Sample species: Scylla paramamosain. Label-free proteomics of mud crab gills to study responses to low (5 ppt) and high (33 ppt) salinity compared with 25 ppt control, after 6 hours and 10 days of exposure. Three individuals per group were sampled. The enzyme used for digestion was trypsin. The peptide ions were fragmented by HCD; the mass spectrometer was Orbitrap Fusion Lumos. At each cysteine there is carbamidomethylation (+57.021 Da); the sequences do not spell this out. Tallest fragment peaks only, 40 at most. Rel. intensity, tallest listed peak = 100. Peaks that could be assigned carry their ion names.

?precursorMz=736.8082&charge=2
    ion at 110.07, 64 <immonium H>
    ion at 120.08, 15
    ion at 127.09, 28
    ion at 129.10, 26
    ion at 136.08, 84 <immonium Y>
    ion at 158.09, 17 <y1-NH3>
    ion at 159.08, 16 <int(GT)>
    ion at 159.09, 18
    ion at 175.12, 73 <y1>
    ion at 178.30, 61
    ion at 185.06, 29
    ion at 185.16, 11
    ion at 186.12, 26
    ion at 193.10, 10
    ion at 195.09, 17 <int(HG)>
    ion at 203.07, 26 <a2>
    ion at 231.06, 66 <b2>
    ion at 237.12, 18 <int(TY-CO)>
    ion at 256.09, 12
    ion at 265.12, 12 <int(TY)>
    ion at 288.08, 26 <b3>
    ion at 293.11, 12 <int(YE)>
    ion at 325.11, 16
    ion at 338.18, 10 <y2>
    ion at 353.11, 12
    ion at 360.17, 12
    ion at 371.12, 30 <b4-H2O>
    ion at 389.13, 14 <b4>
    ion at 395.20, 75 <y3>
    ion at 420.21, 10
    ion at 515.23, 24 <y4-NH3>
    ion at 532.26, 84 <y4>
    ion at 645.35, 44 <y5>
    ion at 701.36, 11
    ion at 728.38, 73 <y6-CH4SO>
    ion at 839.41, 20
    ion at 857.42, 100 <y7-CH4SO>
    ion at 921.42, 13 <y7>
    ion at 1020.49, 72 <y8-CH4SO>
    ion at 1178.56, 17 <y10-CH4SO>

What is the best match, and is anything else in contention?
DDGTYEM(+15.99)IHGYR - 99%